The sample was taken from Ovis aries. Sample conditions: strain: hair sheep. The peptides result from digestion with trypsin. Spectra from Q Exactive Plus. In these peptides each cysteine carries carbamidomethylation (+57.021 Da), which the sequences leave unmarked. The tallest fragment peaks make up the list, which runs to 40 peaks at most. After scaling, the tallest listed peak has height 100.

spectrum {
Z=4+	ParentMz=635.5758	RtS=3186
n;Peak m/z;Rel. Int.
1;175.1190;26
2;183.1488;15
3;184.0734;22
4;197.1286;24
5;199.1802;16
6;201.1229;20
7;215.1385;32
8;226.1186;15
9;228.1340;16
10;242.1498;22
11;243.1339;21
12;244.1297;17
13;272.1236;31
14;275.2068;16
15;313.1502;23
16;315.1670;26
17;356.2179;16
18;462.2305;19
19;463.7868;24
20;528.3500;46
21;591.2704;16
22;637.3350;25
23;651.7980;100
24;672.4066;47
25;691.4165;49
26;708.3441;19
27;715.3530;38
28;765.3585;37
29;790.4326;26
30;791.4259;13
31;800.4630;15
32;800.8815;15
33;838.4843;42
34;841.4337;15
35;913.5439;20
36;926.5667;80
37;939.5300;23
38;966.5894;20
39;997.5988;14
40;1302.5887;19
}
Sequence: [Gln->pyro-Glu]-QLTLQHHMGSADLNATFYGPVKK
Match confidence: highly likely
Modifications: cyclisation to pyroglutamate on the N-terminus
Chemical formula: C114H175N31O33S
Calculated monoisotopic mass: 2538.2689 Da
Backbone bonds with an ion: 9 of 22
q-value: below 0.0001
Identified fragments:
  275.2068 y2
  528.3500 y5
  691.4165 y6
  838.4843 y7
  939.5300 y8
  841.4337 b7
  1302.5887 b12
  651.7980 b12^2
  708.3441 b13^2
  765.3585 b14^2
  800.8815 b15^2
  197.1286 a2